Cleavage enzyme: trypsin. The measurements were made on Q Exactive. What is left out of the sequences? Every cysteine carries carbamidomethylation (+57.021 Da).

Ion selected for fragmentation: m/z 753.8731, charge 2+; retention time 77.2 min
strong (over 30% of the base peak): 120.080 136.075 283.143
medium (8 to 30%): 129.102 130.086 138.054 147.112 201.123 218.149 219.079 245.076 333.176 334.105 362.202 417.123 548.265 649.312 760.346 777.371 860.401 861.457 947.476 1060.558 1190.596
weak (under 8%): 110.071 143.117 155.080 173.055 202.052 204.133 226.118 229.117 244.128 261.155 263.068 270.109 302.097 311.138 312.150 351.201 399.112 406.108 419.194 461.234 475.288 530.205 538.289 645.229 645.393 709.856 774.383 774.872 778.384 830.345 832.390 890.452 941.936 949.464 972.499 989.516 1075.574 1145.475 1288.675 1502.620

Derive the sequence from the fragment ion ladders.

The 2+ precursor at m/z 753.8731 corresponds to a neutral mass of 1505.732 Da.

y ions in order from the C-terminus, measured from water plus a proton (19.018):
y1 147.112: +128.094 = K
y2 204.133: +57.021 = G
y3 261.155: +57.022 = G
y4 362.202: +101.047 = T
y5 475.288: +113.086 = L/I
y7 645.393: +170.105 = a gap, perhaps A + V, or G + L/I
y9 861.457: +216.064 = a gap, perhaps D + T, or E + S
y10 989.516: +128.059 = Q
y11 1060.558: +71.042 = A
y13 1288.675: +228.117 = a gap, perhaps D + L/I, or E + V
What remains between the final y ion and the whole peptide (MH+)? 218.06 = a gap, perhaps A + M(+15.99), or M + S

Beginning at a proton (1.007), read the b ions from the N-terminus:
b2 219.079: +218.072 = a gap, perhaps A + M(+15.99), or M + S
b3 334.105: +115.026 = D

b 334.105 plus y 1060.558 differs from the neutral mass plus two protons by 113.08 = L/I

These singly charged ions give only part of the sequence: <218.072>DLAQ<216.064><170.105>LTGGK. I and L are not distinguished.

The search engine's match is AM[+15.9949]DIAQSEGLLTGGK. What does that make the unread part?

AM[+15.9949] weighs 218.073, for the gap of 218.072.
SE weighs 216.075, for the gap of 216.064.
GL weighs 170.106, for the gap of 170.105.
Peptide mass: 1505.740 Da (calculated).

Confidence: 99%
Fragment assignments: 129.102: y1-H2O+; 130.086: y1-NH3+; 147.112: y1+; 155.080: b2-CH4SO+; 204.133: y2+; 219.079: b2+; 244.128: y3-NH3+; 261.155: y3+; 270.109: b3-CH4SO+; 334.105: b3+; 362.202: y4+; 475.288: y5+; 645.393: y7+; 861.457: y9+; 972.499: y10-NH3+; 989.516: y10+; 1060.558: y11+; 1288.675: y13+